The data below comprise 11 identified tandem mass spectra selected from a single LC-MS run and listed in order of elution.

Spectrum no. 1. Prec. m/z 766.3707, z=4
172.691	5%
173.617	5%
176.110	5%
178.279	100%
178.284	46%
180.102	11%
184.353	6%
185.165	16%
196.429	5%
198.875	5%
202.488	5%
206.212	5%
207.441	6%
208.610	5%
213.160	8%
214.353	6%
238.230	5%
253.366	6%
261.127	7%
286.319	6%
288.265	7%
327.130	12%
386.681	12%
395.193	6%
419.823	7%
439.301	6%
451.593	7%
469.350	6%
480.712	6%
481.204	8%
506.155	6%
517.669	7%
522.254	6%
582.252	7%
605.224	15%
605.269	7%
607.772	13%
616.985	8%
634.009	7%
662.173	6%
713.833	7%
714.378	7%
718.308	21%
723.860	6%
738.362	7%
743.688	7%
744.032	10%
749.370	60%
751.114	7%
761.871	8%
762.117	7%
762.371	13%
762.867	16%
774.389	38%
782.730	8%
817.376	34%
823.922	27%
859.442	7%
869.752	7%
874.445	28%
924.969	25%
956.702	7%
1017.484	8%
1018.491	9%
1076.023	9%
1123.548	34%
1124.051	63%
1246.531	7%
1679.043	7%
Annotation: 1124.051 = y20^2+ isotope | 749.370 = y20^3+ | 774.389 = y13^2+ | 1123.548 = y20^2+ | 817.376 = b7 | 874.445 = y15^2+ | 823.922 = y14^2+ | 924.969 = y16^2+ | 718.308 = b6 | 185.165 = a2 | 762.371 = prec-17^4+ isotope | 327.130 = PDN internal | 761.871 = prec-18^4+ | 616.985 = y16^3+ | 213.160 = b2 | 762.117 = prec-17^4+ | 506.155 = DEM[Oxidation]N internal | 723.860 = y12^2+
Likeliest peptide: VLDEM[Oxidation]NVPDNATTVTVTNKEEHEYLGK
Posterior probability: 90%
Modified residues: oxidation on M5
Intensity explained: 45%
Bond coverage: 8 of 26
Protein's organism: Bacillus subtilis
Precursor neutral mass: 3061.454 Da
Residues whose order the peaks leave open: V1-L2, D3-N6, P8-A11, V16-K27

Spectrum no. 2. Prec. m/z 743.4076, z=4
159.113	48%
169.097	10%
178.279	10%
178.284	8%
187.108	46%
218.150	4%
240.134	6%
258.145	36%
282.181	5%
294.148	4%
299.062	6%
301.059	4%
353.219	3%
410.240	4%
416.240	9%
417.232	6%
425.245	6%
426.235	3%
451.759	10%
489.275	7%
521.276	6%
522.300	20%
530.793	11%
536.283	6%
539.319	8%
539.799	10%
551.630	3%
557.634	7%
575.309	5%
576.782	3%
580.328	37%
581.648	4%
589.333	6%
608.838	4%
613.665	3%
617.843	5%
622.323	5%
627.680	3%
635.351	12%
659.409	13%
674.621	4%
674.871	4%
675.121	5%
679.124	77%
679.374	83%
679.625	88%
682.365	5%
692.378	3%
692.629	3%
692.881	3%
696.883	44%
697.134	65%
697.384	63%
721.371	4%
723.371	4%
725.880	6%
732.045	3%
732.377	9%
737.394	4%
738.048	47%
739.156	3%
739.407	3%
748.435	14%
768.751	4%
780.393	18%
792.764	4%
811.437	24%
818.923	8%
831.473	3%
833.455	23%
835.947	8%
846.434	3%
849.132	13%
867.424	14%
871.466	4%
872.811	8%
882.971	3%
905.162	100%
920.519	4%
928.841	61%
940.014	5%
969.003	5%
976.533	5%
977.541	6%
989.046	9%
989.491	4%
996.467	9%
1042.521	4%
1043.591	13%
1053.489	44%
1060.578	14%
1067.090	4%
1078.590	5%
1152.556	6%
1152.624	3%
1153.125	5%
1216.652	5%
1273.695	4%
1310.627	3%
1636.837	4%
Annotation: 905.162 = y27^3+ | 679.625 = y27^4+ 2nd isotope | 679.374 = y27^4+ isotope | 679.124 = y27^4+ | 697.134 = y28^4+ isotope | 697.384 = y28^4+ 2nd isotope | 928.841 = y28^3+ | 159.113 = a2 | 187.108 = b2 | 696.883 = y28^4+ | 258.145 = b3 | 811.437 = y24^3+ | 833.455 = y8 | 522.300 = y10^2+ | 1060.578 = b22-18^2+ | 849.132 = y25^3+ | 1043.591 = y10 | 659.409 = y7 | 169.097 = b2-18 | 989.046 = y18^2+ | 539.319 = b6 | 818.923 = y15^2+ | 872.811 = y26^3+ | 417.232 = y8^2+ | 240.134 = b3-18 | 1153.125 = y22^2+ isotope | 1216.652 = y24^2+ | 282.181 = PAL internal | 218.150 = y2 | 410.240 = PALGA internal | 1636.837 = y15 | 1067.090 = y20^2+ | 768.751 = y22^3+ | 882.971 = y16^2+ | 739.156 = prec-17^4+ | 739.407 = prec-17^4+ isotope | 353.219 = APAL internal | 1152.624 = y22^2+ | 426.235 = b5
Likeliest peptide: SVAPALGAGNGVVLKPHEETPIC[+71.0371]GGTLIAK
Posterior probability: 90%
Protein's organism: Bacillus subtilis
Precursor neutral mass: 2969.601 Da

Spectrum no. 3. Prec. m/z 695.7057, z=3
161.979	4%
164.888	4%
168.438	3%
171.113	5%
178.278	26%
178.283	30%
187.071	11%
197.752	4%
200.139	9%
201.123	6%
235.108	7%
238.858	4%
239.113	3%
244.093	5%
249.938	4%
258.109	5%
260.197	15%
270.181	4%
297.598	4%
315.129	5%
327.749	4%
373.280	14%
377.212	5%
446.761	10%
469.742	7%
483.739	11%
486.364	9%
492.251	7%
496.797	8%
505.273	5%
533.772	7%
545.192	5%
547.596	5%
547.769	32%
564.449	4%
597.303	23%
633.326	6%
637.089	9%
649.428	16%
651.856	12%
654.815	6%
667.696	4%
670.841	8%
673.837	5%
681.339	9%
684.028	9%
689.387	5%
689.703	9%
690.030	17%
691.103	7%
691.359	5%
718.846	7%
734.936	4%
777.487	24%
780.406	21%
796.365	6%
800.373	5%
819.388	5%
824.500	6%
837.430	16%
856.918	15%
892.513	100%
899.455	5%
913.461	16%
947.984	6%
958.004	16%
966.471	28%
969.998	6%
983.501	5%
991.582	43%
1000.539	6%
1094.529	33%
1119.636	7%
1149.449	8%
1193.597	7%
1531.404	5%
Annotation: 892.513 = y7 | 991.582 = y8 | 1094.529 = b10 | 547.769 = b10^2+ | 966.471 = b9 | 777.487 = y6 | 597.303 = b11^2+ | 780.406 = b7 | 690.030 = prec-17^3+ | 913.461 = b16^2+ | 958.004 = y16^2+ | 649.428 = y5 | 837.430 = b8 | 856.918 = b15^2+ | 260.197 = y2 | 373.280 = y3 | 187.071 = GE internal | 483.739 = b9^2+ | 446.761 = y7^2+ | 689.703 = prec-18^3+ | 681.339 = b6 | 486.364 = y4 | 718.846 = b13^2+ | 1193.597 = b11 | 1119.636 = y9 | 654.815 = b12^2+ | 969.998 = b17^2+ | 315.129 = GEQ internal | 800.373 = b14^2+ | 244.093 = DQ internal | 258.109 = EQ internal | 171.113 = b2
Likeliest peptide: GIMLHEVGEQVDQYLLIK
Posterior probability: 99%
Modified residues: none
Intensity explained: 65%
Bond coverage: 13 of 17
Protein's organism: Bacillus subtilis
Precursor neutral mass: 2084.095 Da
Residues whose order the peaks leave open: G1-I2, M3-E6

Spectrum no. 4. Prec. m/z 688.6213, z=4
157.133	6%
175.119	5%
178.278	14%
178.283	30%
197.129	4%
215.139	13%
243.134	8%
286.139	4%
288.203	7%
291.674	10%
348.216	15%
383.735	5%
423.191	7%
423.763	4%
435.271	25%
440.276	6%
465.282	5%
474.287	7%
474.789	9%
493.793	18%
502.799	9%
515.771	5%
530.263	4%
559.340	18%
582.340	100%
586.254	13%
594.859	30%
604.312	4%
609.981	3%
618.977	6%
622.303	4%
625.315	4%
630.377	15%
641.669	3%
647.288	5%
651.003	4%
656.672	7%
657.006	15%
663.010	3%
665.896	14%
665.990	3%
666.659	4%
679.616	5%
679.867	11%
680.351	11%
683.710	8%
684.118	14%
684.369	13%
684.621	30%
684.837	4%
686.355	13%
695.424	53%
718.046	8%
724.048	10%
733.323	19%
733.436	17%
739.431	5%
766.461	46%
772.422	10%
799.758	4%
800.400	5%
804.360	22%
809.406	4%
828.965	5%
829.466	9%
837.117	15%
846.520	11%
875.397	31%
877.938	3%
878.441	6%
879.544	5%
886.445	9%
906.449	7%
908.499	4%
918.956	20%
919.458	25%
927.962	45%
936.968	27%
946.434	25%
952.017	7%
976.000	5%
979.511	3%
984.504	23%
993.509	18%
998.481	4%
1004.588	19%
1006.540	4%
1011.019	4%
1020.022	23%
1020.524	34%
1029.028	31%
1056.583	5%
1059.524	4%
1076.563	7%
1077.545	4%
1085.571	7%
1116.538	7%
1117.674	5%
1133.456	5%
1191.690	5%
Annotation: 582.340 = y4 | 695.424 = y5 | 766.461 = y6 | 927.962 = b19-18^2+ | 1020.524 = b21-18^2+ isotope | 1029.028 = b21^2+ | 684.621 = prec-17^4+ isotope | 936.968 = b19^2+ | 435.271 = y3 | 984.504 = b20-18^2+ | 1020.022 = b21-18^2+ | 993.509 = b20^2+ | 348.216 = y5^2+ | 837.117 = y24^3+ | 684.118 = prec-18^4+ | 215.139 = a2 | 684.369 = prec-17^4+ | 686.355 = b21^3+ | 291.674 = y4^2+ | 724.048 = b22^3+ | 772.422 = y15^2+ | 829.466 = y16^2+ isotope | 886.445 = b18^2+ | 243.134 = b2 | 288.203 = y2 | 1085.571 = b22^2+ | 1076.563 = b22-18^2+ | 440.276 = y7^2+ | 879.544 = y7 | 1056.583 = y21^2+ | 800.400 = b16-18^2+ | 828.965 = y16^2+ | 175.119 = y1 | 383.735 = y6^2+ | 1191.690 = y11 | 622.303 = b5-18 | 809.406 = b16^2+ | 1077.545 = b10-18
Likeliest peptide: EIIM[Oxidation]HPISSAIGSHAGPGTLAIFFLR
Posterior probability: 99%
Modified residues: oxidation on M4
Intensity explained: 53%
Bond coverage: 14 of 25
Protein's organism: Bacillus subtilis
Precursor neutral mass: 2750.456 Da
Residues whose order the peaks leave open: E1-I2, I3-H5, P6-A10, G12-A15, P17-G18

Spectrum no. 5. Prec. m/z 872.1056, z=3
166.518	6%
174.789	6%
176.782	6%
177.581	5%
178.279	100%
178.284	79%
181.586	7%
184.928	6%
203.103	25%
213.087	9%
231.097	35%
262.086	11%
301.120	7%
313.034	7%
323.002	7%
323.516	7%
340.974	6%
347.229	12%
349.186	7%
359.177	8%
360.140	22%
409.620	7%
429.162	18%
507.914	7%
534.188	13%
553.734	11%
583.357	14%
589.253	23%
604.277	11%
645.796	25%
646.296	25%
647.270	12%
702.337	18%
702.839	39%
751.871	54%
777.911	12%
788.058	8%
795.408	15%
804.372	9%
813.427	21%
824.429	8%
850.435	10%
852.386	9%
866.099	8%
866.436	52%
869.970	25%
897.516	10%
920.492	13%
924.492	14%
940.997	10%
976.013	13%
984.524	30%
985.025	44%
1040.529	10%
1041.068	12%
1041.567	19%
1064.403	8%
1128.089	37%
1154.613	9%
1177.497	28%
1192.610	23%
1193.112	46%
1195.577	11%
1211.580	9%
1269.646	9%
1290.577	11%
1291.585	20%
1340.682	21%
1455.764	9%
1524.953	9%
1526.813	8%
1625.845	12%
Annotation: 866.436 = prec-17^3+ | 1193.112 = y21^2+ isotope | 985.025 = y18^2+ isotope | 1128.089 = y20^2+ | 231.097 = b2 | 984.524 = y18^2+ | 203.103 = a2 | 869.970 = y16^2+ | 1192.610 = y21^2+ | 360.140 = b3 | 1340.682 = y12 | 813.427 = y15^2+ | 1041.567 = y19^2+ isotope | 795.408 = y21^3+ | 583.357 = y5 | 920.492 = y17^2+ | 976.013 = y18-17^2+ | 534.188 = b4 | 347.229 = y3 | 777.911 = y14^2+ | 1625.845 = y15 | 647.270 = b5 | 1041.068 = y19^2+ | 897.516 = y8 | 213.087 = b2-18 | 1154.613 = y10 | 1269.646 = y11 | 866.099 = prec-18^3+
Likeliest peptide: TEEC[+71.0371]IQTIATIADQELNSHVSLK
Posterior probability: 90%
Protein's organism: Bacillus subtilis
Precursor neutral mass: 2613.295 Da

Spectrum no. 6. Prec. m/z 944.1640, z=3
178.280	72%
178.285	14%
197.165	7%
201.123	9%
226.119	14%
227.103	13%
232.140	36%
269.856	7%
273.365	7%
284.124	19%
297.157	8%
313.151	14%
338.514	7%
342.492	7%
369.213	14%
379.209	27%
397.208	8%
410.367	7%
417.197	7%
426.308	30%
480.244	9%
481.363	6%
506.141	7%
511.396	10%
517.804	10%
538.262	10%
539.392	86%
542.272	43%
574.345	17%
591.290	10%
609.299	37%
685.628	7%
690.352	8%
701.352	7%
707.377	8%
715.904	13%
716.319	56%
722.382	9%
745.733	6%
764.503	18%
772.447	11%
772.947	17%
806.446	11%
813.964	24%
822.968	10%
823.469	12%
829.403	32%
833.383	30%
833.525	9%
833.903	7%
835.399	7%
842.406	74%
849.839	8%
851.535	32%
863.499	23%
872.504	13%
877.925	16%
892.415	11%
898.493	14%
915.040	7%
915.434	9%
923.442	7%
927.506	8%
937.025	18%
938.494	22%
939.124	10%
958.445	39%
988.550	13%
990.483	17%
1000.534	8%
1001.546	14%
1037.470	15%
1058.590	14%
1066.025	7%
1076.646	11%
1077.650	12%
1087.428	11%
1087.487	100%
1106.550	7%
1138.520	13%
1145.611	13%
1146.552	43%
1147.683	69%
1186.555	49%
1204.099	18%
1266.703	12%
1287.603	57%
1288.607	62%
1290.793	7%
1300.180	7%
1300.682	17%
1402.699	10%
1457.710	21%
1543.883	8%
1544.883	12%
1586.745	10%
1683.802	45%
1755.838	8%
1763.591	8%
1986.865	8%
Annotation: 1087.487 = y8 | 539.392 = b5 | 842.406 = y14^2+ | 1147.683 = b11 | 1288.607 = y10 isotope | 1287.603 = y10 | 716.319 = y5 | 1186.555 = y9 | 1683.802 = y14 | 542.272 = y4 | 1146.552 = y20^2+ | 958.445 = y7 | 609.299 = PQSPQA internal | 232.140 = y2 | 829.403 = y6 | 851.535 = b8 | 426.308 = b4 | 379.209 = y3 | 813.964 = b16-18^2+ | 863.499 = b17-18^2+ | 938.494 = prec-17^3+ | 1457.710 = y12 | 284.124 = PEG internal | 937.025 = b18^2+ | 764.503 = b7 | 574.345 = b11^2+ | 1300.682 = b23^2+ isotope | 772.947 = b15^2+ isotope | 990.483 = y17^2+ | 877.925 = y15^2+ | 226.119 = PQ internal | 1001.546 = b19^2+ | 313.151 = PQS internal | 715.904 = b14^2+ | 227.103 = PE internal | 872.504 = b17^2+ | 823.469 = b16^2+ isotope | 1544.883 = b15 isotope | 1077.650 = b10 isotope | 1076.646 = b10 | 772.447 = b15^2+ | 538.262 = PQSPQ internal | 822.968 = b16^2+ | 511.396 = a5 | 1586.745 = y13 | 833.525 = b8-18 | 201.123 = TV internal | 1543.883 = b15 | 397.208 = PEGL internal | 297.157 = PQA internal | 1300.180 = b23^2+
Likeliest peptide: KLAILPQSPQAPEGLTVEELC[+71.0371]YFGR
Posterior probability: 90%
Protein's organism: Bacillus subtilis
Precursor neutral mass: 2829.470 Da

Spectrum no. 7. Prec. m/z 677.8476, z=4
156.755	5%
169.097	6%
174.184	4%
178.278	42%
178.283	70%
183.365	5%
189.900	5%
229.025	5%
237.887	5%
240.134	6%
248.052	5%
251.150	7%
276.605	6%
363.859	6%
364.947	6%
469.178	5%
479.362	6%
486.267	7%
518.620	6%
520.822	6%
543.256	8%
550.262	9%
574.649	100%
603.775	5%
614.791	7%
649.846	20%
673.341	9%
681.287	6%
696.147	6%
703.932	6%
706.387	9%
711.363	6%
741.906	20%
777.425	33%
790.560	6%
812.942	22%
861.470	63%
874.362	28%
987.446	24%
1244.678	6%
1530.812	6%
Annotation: 574.649 = y16^3+ | 861.470 = y16^2+ | 777.425 = y14^2+ | 874.362 = b7 | 987.446 = b8 | 812.942 = y15^2+ | 649.846 = y11^2+ | 741.906 = y13^2+ | 673.341 = prec-18^4+ | 706.387 = y12^2+ | 543.256 = IYHE internal | 486.267 = y4 | 240.134 = PAA internal | 518.620 = y14^3+ | 169.097 = PA internal
Likeliest peptide: YPFMMFGLPAAALAIYHEAKPQNK
Posterior probability: 90%
Modified residues: none
Intensity explained: 59%
Bond coverage: 8 of 23
Protein's organism: Bacillus subtilis
Precursor neutral mass: 2707.361 Da
Residues whose order the peaks leave open: Y1-G7, A14-K20, P21-K24

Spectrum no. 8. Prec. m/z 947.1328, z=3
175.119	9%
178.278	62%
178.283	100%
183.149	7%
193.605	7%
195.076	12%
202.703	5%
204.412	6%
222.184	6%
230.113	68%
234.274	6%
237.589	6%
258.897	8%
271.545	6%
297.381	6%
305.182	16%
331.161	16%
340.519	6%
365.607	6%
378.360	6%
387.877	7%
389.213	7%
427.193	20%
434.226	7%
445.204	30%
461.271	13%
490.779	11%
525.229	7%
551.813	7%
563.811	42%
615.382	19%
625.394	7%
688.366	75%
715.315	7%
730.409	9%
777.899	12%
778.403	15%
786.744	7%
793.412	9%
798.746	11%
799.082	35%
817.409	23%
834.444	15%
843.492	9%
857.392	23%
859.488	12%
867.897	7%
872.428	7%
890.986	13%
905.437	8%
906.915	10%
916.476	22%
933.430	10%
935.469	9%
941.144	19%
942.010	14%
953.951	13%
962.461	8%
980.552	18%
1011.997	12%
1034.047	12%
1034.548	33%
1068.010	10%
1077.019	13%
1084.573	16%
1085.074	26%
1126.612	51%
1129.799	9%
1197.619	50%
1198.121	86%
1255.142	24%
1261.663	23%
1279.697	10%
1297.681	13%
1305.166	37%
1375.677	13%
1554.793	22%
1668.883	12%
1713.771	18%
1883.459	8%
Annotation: 688.366 = y6 | 1126.612 = y10 | 563.811 = y10^2+ | 445.204 = b4-17 | 817.409 = y7 | 857.392 = b15^2+ | 916.476 = y8 | 1713.771 = b15 | 1297.681 = y12 | 953.951 = b17-17^2+ | 1011.997 = b18^2+ | 1068.010 = b19-17^2+ | 933.430 = b8 | 962.461 = b17^2+ | 905.437 = a8 | 715.315 = b12^2+
Likeliest peptide: KEFGEDQVFDFSLGNPIVEPPEAFK
Posterior probability: 90%
Modified residues: none
Intensity explained: 25%
Bond coverage: 7 of 24
Protein's organism: Bacillus subtilis
Precursor neutral mass: 2838.377 Da
Residues whose order the peaks leave open: K1-V8, F9-S12, G14-N15, P16-I17, P20-K25

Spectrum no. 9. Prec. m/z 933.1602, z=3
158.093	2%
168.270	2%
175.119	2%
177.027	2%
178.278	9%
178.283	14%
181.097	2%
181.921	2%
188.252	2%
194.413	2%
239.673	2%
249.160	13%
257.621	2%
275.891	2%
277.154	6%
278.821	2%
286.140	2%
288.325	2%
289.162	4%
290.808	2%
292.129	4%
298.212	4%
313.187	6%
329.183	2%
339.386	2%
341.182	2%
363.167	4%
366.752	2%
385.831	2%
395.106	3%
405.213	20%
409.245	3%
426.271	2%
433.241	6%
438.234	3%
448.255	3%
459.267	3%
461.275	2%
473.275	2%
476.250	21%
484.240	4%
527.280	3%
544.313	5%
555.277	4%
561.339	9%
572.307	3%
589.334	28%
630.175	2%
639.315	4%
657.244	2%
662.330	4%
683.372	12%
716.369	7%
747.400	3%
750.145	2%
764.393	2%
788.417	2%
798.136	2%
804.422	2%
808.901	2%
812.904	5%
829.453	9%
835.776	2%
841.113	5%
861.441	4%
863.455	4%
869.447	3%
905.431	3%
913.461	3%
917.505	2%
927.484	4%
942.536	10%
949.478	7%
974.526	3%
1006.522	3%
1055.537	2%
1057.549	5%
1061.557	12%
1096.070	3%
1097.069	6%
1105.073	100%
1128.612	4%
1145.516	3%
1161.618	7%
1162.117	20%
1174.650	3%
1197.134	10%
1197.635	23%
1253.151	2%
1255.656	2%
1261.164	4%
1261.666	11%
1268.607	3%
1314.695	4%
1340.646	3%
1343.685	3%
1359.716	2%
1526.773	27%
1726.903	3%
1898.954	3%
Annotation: 1105.073 = y19^2+ | 589.334 = b5 | 1526.773 = y12 | 1197.635 = y21^2+ isotope | 476.250 = b4 | 405.213 = b3 | 249.160 = a2 | 1261.666 = y22^2+ isotope | 1197.134 = y21^2+ | 942.536 = y8 | 829.453 = y7 | 561.339 = a5 | 949.478 = y16^2+ | 1161.618 = y20^2+ | 716.369 = y6 | 313.187 = QAL internal | 277.154 = b2 | 1097.069 = b19-17^2+ | 841.113 = y22^3+ | 292.129 = YQ internal | 1261.164 = y22^2+ | 363.167 = YQA internal | 289.162 = y2 | 484.240 = PTLGD internal | 927.484 = prec-17^3+ | 1314.695 = y10 | 863.455 = y14^2+ | 1128.612 = y9 | 555.277 = PTLGDA internal | 459.267 = y4 | 448.255 = a4 | 1096.070 = y19-18^2+ | 572.307 = b5-17 | 1055.537 = b10-17 | 341.182 = KPD internal | 286.140 = LGD internal | 175.119 = y1 | 158.093 = y1-17
Likeliest peptide: LYQALPTLGDAKPDWWIIQEVANR
Posterior probability: 99%
Modified residues: none
Intensity explained: 64%
Bond coverage: 15 of 23
Protein's organism: Bacillus subtilis
Precursor neutral mass: 2796.459 Da
Residues whose order the peaks leave open: L1-Y2, P6-L8, G9-D10, A11-K12, P13-D14, Q19-E20, V21-A22
Probably mixed in: KPEAFAAAVEYYVNAISLNGASVSQAK (3+), giving 433.241 = y4 | 747.400 = y8 | 861.441 = y9 | 974.526 = y10 | 1061.557 = y11 | 1174.650 = y12 | 1340.646 = b12 | 1359.716 = y14

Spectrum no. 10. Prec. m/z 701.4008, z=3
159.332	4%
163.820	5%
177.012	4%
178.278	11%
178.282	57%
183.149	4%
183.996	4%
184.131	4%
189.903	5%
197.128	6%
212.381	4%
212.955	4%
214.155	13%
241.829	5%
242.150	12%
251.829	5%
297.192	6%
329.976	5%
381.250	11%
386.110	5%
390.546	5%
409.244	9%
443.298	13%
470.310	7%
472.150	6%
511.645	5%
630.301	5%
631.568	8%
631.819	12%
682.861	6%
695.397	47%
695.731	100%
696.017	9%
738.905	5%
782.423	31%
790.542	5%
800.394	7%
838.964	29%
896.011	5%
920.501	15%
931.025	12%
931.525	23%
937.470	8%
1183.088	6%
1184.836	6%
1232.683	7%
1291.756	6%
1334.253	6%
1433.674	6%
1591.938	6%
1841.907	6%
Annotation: 695.731 = prec-17^3+ | 695.397 = prec-18^3+ | 782.423 = y14^2+ | 838.964 = y15^2+ | 931.525 = y17^2+ isotope | 920.501 = y8 | 443.298 = y4 | 214.155 = a2 | 931.025 = y17^2+ | 242.150 = b2 | 409.244 = b4-17 | 1232.683 = y11 | 297.192 = PAK internal | 197.128 = VP internal | 738.905 = y13^2+
Likeliest peptide: QIALISIMAQIGC[+71.0371]FVPAKK
Posterior probability: 90%
Protein's organism: Bacillus subtilis
Precursor neutral mass: 2101.181 Da

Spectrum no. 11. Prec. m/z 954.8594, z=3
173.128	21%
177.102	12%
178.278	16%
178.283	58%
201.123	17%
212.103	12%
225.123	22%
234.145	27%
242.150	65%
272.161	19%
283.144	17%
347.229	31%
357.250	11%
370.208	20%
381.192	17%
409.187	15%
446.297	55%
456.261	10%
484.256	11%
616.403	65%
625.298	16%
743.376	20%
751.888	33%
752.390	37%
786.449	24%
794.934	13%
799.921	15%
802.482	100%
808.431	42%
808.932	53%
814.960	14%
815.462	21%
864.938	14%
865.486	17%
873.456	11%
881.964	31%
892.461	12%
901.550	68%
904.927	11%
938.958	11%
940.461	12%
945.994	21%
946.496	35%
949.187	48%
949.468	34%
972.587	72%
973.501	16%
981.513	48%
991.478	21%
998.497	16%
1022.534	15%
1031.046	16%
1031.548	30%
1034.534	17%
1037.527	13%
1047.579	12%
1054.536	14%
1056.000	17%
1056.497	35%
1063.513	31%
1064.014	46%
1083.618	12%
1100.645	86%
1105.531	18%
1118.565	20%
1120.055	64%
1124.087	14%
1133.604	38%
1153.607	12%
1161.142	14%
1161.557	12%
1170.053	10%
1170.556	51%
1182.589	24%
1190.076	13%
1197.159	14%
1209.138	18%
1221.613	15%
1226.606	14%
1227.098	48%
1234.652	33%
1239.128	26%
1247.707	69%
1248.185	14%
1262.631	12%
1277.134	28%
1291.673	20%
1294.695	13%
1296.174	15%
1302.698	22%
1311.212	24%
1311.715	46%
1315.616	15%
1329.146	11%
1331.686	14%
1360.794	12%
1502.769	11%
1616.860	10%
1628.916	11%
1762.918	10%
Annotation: 802.482 = y7 | 1100.645 = y10 | 972.587 = y9 | 1247.707 = y11 | 901.550 = y8 | 242.150 = b2 | 616.403 = y6 | 446.297 = y4 | 808.932 = b15^2+ isotope | 949.187 = prec-17^3+ | 981.513 = b18^2+ | 1311.715 = y24^2+ isotope | 808.431 = b15^2+ | 1133.604 = b10 | 752.390 = b7-17 | 946.496 = b17^2+ isotope | 751.888 = b14^2+ | 1234.652 = b11 | 881.964 = b16^2+ | 347.229 = y3 | 1031.548 = b19^2+ isotope | 234.145 = y2 | 1311.212 = y24^2+ | 786.449 = y14^2+ | 1302.698 = y24-17^2+ | 225.123 = b2-17 | 173.128 = VT-28 internal | 815.462 = y15^2+ isotope | 945.994 = b17^2+ | 743.376 = b14-17^2+ | 1291.673 = b12 | 370.208 = b3 | 1209.138 = b22^2+ | 865.486 = y16^2+ | 201.123 = VT internal | 1034.534 = b9 | 1031.046 = b19^2+ | 1022.534 = b19-17^2+ | 799.921 = b15-17^2+ | 1124.087 = b20^2+ | 814.960 = y15^2+ | 1161.142 = y21^2+ | 1083.618 = y10-17 | 212.103 = PN internal | 1047.579 = y19^2+ | 1360.794 = y12 | 873.456 = b16-17^2+ | 1628.916 = y15 | 1502.769 = b14 | 1762.918 = b16 | 456.261 = VWGI internal
Likeliest peptide: IQQTANLHQVTGPNLFQAVWGIVLSK
Posterior probability: 99%
Modified residues: none
Intensity explained: 62%
Bond coverage: 18 of 25
Protein's organism: Bacillus subtilis
Precursor neutral mass: 2861.556 Da
Residues whose order the peaks leave open: I1-Q2, T4-A5, N6-L7, H8-Q9, P13-N14, G21-I22, S25-K26

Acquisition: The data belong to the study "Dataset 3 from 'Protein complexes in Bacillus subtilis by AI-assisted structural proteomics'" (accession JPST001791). The specimen is from Bacillus subtilis subsp. subtilis str. 168. In-cell crosslinking mass spectrometry with the cleavable crosslinker DSSO was used to map protein-protein interactions in Bacillus subtilis. For this dataset the soluble proteome of crosslinked cells was separated by protein size exclusion chromatography into pools, each digested, with crosslinked peptides enriched and fractionated by cation exchange and peptide size exclusion chromatography before LC-MS; results were used to validate AlphaFold-Multimer models. Enzyme used for proteolysis: trypsin. Measured on Orbitrap Fusion Lumos.